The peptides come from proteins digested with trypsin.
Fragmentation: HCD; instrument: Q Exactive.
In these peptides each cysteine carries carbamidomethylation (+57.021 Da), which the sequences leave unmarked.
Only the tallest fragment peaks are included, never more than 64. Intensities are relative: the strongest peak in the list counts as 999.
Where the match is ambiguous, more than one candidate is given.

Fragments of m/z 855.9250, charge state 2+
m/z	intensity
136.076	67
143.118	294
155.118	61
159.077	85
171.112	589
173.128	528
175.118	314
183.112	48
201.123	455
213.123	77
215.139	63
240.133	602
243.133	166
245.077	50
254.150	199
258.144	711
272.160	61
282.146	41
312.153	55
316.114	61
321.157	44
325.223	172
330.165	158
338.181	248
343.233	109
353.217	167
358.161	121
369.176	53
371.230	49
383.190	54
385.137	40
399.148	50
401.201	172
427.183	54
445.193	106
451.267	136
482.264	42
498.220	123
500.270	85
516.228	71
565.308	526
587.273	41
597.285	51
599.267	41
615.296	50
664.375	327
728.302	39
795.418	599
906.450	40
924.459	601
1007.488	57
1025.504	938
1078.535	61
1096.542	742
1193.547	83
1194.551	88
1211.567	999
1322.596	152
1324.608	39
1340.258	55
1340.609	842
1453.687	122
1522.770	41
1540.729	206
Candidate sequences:
  VASLEDATEMVNLYR: 99%
Modified residues: none; Molecular formula: C73H119N19O26S; Share of listed intensity explained: 91%; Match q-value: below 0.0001; Observed mass: 1709.835 Da
Peaks accounted for: immonium Y at 136.076, a2 at 143.118, internal AS at 159.077, b2 at 171.112, internal SL-CO at 173.128, y1 at 175.118, internal SL-H2O at 183.112, internal SL at 201.123, internal LE-CO at 215.139, b3-H2O at 240.133, internal LE at 243.133, internal ED at 245.077, internal ASL-H2O at 254.150, b3 at 258.144, internal ASL at 272.160, internal SLE-H2O at 312.153, internal EDA at 316.114, y2-NH3 at 321.157, internal SLE at 330.165, y2 at 338.181, a4 at 343.233, b4-H2O at 353.217, internal LED at 358.161, b4 at 371.230, internal ASLE at 401.201, internal SLED at 445.193, y3 at 451.267, b5-H2O at 482.264, b5 at 500.270, y4 at 565.308, b6-H2O at 597.285, b6 at 615.296, y5 at 664.375, y6 at 795.418, y7-H2O at 906.450, y7 at 924.459, y8-H2O at 1007.488, y8 at 1025.504, y9-H2O at 1078.535, y9 at 1096.542, y10-NH3 at 1194.551, y10 at 1211.567, y11-H2O at 1322.596, y11 at 1340.609, y12 at 1453.687, y13 at 1540.729